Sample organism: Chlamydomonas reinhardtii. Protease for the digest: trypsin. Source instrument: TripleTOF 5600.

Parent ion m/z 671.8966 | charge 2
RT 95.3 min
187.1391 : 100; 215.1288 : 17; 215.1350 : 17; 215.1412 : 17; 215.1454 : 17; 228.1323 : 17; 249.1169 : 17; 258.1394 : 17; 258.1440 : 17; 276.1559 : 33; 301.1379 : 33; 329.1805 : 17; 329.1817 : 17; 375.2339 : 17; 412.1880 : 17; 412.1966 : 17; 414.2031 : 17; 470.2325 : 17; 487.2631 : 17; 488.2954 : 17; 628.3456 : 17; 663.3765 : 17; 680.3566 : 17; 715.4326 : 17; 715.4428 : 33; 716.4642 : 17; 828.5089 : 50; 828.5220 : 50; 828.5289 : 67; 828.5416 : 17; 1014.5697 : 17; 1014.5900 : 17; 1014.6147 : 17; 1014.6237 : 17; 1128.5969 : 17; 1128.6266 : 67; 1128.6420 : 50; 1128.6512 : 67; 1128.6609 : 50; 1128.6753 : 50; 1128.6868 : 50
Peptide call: TINWLNLLVEK (99%)
Molecular formula: C63H103N15O17; Calculated monoisotopic mass: 1341.7656 Da; Share of listed intensity explained: 21%; Bond coverage: 5 of 10; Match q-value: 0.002; Measured neutral mass: 1341.779 Da
Fragment assignments:
187.1391 : 100 ?; 215.1288 : 17 ?; 215.1350 : 17 ?; 215.1412 : 17 b2; 215.1454 : 17 ?; 228.1323 : 17 ?; 249.1169 : 17 ?; 258.1394 : 17 ?; 258.1440 : 17 y2-H2O; 276.1559 : 33 y2; 301.1379 : 33 ?; 329.1805 : 17 ?; 329.1817 : 17 b3; 375.2339 : 17 ?; 412.1880 : 17 ?; 412.1966 : 17 ?; 414.2031 : 17 ?; 470.2325 : 17 ?; 487.2631 : 17 ?; 488.2954 : 17 ?; 628.3456 : 17 b5; 663.3765 : 17 parent-NH3^2+; 680.3566 : 17 ?; 715.4326 : 17 y6; 715.4428 : 33 ?; 716.4642 : 17 ?; 828.5089 : 50 ?; 828.5220 : 50 y7; 828.5289 : 67 ?; 828.5416 : 17 ?; 1014.5697 : 17 ?; 1014.5900 : 17 y8; 1014.6147 : 17 ?; 1014.6237 : 17 ?; 1128.5969 : 17 ?; 1128.6266 : 67 ?; 1128.6420 : 50 y9; 1128.6512 : 67 ?; 1128.6609 : 50 ?; 1128.6753 : 50 ?; 1128.6868 : 50 ?